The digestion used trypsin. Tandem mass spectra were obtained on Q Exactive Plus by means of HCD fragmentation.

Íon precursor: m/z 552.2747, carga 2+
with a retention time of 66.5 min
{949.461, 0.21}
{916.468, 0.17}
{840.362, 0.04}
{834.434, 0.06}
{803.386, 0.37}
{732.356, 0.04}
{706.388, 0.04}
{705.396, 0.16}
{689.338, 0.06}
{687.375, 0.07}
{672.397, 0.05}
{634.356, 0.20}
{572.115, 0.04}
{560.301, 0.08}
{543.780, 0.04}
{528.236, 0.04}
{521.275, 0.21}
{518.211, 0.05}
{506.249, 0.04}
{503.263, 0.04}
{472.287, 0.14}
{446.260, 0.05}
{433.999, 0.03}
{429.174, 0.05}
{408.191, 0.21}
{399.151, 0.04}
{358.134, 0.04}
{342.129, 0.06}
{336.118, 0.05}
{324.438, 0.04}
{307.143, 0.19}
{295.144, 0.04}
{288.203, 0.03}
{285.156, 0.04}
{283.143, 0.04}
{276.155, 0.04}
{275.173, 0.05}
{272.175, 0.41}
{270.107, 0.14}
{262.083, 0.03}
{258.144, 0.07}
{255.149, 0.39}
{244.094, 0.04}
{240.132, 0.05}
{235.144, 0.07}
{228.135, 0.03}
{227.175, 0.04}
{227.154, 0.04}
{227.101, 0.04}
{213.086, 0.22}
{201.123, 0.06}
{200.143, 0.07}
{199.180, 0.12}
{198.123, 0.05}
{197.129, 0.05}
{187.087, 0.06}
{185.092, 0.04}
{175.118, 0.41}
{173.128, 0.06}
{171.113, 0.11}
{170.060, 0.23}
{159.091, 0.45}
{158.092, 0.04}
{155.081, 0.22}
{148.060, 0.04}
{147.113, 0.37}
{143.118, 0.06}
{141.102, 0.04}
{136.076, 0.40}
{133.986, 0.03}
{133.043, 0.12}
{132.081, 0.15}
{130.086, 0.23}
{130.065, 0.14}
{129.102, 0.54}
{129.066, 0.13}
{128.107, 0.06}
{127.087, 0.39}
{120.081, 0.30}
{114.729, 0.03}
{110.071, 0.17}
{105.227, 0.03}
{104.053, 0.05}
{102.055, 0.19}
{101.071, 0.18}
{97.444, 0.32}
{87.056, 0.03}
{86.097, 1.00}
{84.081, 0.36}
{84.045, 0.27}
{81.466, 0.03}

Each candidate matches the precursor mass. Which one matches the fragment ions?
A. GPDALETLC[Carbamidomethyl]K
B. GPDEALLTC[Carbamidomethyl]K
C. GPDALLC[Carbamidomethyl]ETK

B, which is GPDEALLTC[Carbamidomethyl]K.

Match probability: 99%
Peaks accounted for: imm(E-H2O) = 84.045, imm(K-NH3) = 84.081, imm(L/I) = 86.097, imm(E) = 102.055, a2+ = 127.087, y1-H2O+ = 129.102, y1-NH3+ = 130.086, imm(C(cam)) = 133.043, y1+ = 147.113, b2+ = 155.081, b3+ = 270.107, y2+ = 307.143, int. PDE = 342.129, b4+ = 399.151, y3+ = 408.191, y4-H2O+ = 503.263, y4+ = 521.275, y5+ = 634.356, y6-H2O+ = 687.375, y6+ = 705.396, y7+ = 834.434, y8+ = 949.461